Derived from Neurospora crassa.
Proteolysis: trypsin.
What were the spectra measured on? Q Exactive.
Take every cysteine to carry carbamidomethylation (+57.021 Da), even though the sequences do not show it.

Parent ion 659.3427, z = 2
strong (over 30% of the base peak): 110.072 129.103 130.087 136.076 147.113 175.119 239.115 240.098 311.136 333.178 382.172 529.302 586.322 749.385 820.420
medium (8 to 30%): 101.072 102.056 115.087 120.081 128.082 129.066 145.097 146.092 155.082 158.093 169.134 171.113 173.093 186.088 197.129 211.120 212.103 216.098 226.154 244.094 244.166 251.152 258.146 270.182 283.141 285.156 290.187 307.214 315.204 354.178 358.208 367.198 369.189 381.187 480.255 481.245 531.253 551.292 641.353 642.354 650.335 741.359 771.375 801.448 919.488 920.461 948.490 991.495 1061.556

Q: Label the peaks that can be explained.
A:
y1: 147.113
y3: 333.178
y5: 529.302
y6: 586.322
y7: 749.385
y8: 820.420
y9: 919.488
y11: 1061.556
y1-H2O: 129.103
y1-NH3: 130.087
y2-H2O: 258.146
b2-H2O: 239.115
b2-NH3: 240.098
b3-NH3: 311.136
b4-H2O: 381.187
b4-NH3: 382.172
b5-H2O: 480.255
b5-NH3: 481.245
b6-H2O: 551.292
b8-H2O: 771.375
a1: 101.072
precursor-H2O++: 650.335
GP internal: 155.082
PV-CO internal: 169.134
AV internal: 171.113
PV internal: 197.129
E immonium: 102.056
Y immonium: 136.076

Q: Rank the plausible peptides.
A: QQAAVAYGPVGEK
Posterior probability: 99%